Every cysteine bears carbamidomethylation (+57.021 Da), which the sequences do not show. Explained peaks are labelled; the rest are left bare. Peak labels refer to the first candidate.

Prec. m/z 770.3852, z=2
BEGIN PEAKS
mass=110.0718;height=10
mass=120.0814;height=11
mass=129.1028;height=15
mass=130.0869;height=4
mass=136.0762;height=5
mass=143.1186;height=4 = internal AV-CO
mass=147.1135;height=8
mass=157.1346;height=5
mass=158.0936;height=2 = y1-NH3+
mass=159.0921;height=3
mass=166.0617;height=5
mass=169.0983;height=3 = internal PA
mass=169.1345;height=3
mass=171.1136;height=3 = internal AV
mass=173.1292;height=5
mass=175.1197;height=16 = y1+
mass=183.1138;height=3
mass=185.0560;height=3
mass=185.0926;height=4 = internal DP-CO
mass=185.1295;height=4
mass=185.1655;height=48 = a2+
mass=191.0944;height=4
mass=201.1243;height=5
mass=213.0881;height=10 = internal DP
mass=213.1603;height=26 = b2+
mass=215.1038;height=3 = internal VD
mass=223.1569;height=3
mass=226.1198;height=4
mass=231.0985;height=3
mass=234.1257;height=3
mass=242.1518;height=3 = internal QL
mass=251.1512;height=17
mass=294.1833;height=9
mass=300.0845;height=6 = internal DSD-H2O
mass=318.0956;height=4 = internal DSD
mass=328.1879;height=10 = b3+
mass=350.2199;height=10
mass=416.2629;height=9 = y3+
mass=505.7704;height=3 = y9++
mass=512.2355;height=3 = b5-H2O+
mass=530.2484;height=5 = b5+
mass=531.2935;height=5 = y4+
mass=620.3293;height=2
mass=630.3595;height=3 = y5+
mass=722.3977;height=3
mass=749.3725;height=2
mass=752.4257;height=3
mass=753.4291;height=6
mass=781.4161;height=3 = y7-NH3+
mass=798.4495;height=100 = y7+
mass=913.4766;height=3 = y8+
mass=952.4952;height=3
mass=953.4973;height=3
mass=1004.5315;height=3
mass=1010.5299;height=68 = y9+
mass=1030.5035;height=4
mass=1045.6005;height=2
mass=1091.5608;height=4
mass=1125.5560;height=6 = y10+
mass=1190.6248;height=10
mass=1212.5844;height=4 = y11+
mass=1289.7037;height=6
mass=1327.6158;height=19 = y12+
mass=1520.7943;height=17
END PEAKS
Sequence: LVDSDPDPAVDQLR (0.99)
Formula: C65H106N18O25
Precursor error: -1.2 ppm
Share of listed intensity explained: 64%
Bonds covered: 10 of 13
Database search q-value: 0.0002
Precursor neutral mass: 1538.756 Da
Stretches of unproven order: L1-V2, P8-A9, Q12-L13

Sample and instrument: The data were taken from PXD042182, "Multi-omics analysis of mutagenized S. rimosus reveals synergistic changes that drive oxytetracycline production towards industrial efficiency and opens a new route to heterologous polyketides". Sample species: Streptomyces rimosus subsp. rimosus. Sample conditions: material: cells. Protease: trypsin. The mass spectrometer used for acquisition was Q Exactive HF. Processing: isotope clusters collapsed and converted to charge 1; other peaks left as measured.